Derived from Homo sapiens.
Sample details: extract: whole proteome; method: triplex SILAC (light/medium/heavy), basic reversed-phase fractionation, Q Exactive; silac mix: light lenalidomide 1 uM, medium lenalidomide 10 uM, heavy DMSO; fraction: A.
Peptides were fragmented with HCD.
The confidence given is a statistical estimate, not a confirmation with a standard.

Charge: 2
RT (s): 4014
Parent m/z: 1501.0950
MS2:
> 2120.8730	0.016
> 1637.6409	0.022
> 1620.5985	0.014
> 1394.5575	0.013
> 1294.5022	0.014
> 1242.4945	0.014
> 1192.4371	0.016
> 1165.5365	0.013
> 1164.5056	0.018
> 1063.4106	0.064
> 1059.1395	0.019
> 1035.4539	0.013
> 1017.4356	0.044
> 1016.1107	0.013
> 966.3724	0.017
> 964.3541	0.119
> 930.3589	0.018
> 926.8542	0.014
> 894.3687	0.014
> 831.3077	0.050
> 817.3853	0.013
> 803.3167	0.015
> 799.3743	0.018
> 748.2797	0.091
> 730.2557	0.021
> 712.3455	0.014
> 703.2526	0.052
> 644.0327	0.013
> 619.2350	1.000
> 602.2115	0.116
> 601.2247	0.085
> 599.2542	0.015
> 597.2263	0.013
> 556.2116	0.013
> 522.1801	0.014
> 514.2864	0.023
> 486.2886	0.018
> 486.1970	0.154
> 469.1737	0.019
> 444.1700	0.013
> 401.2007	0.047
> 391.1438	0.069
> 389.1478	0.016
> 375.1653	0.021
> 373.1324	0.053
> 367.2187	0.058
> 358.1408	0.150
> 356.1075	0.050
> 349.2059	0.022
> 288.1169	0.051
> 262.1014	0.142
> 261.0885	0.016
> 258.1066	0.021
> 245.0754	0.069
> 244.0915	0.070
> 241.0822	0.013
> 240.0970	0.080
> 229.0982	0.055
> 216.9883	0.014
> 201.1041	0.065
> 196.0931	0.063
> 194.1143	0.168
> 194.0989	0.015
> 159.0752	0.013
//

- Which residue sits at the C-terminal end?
  Aspartate, D.

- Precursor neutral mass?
  From (m/z − 1.00728) × 2 we get 3000.175 Da.

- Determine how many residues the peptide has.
  Its length is 27 residues.

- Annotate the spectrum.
  y2 = 262.10; y3 = 391.14; y4 = 522.18; y5 = 619.24; y6 = 748.28; y8 = 964.35; y9 = 1063.41; y10 = 1192.44; b2 = 159.08; b3 = 288.12; b4 = 401.20; b5 = 514.29; b8 = 817.39; b10 = 1035.45; b11 = 1164.51; b15 = 1637.64; y2-H2O = 244.09; y2-NH3 = 245.08; y3-H2O = 373.13; y5-H2O = 601.22; y5-NH3 = 602.21; y6-H2O = 730.26; b7-H2O = 712.35; b8-H2O = 799.37; b10-H2O = 1017.44; b15-NH3 = 1620.60; b20-H2O = 2120.87; a5 = 486.29; int PM-CO = 201.10; int PM = 229.10; int EQ-H2O = 240.10; int EQ = 258.11; int ME = 261.09; int EPM = 358.14; int MEQ = 389.15; int PMEQ = 486.20

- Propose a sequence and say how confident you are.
  #1 TGEILSESSMENDDEATEVTDEPMEQD [99%]